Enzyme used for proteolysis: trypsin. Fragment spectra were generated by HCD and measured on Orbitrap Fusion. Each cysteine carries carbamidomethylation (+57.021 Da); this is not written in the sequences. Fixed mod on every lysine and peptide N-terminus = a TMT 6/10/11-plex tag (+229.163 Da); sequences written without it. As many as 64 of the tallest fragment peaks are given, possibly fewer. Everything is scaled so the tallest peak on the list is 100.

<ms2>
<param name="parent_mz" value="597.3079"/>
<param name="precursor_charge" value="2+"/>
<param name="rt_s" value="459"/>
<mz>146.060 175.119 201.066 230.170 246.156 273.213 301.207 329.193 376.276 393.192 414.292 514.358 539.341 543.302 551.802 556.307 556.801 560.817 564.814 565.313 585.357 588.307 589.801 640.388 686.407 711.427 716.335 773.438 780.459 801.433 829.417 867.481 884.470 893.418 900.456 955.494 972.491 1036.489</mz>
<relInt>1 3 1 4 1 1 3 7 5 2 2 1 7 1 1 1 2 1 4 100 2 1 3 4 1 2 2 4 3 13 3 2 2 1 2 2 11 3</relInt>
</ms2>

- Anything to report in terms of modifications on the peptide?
  Modified: yes (oxidation on M7).

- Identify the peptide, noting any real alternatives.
  ALGNTDM[Oxidation]AR (prob. 90%)

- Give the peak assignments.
  p-CH4SO^2 565.313 | b6 801.433 | y3-CH4SO 329.193 | whole tag 230.170 | a6 773.438 | y1 175.119 | b1 301.207 | y8-CH4SO 829.417 | y3 393.192 | b2 414.292 | b4 585.357 | y7-CH4SO 716.335 | b7-CH4SO 884.470 | p-H2O^2 588.307 | a1 273.213 | b5 686.407 | y2 246.156 | y8 893.418

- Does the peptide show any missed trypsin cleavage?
  It has none.

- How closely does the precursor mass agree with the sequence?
  The calculated m/z is 597.3109, so the error is -5.1 ppm.

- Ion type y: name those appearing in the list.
  y1, y2, y3 and y8.